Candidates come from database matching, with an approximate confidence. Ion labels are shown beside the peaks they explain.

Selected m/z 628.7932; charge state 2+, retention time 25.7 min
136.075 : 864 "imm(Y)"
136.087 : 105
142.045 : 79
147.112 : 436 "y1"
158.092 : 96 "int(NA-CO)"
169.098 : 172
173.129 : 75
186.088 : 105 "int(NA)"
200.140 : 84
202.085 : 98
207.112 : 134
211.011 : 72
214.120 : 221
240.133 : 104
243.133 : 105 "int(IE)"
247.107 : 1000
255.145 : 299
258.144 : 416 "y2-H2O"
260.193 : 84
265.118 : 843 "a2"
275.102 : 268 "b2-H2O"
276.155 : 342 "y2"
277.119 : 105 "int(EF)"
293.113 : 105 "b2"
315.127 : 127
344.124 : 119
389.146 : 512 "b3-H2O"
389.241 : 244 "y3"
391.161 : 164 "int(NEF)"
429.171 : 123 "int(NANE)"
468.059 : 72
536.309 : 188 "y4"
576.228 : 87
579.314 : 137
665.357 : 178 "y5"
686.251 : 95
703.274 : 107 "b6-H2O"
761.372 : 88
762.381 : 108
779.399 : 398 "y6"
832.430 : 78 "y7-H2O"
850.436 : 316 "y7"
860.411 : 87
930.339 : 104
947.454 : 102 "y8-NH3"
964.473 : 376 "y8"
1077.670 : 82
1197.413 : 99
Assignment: EYNANEFIEK (high)
Formula: C56H81N13O20; Calculated mass: 1255.5721 Da; Precursor error: -0.2 ppm; Cleavages seen: 8 of 9; Measured neutral mass: 1255.572 Da; Order not fixed by the main ion series: E1-Y2

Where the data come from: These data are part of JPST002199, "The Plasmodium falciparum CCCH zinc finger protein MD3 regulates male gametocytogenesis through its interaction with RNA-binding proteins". Recorded for this sample: organism: Plasmodium falciparum. Protein digestion was performed with trypsin. The spectra were recorded with HCD fragmentation.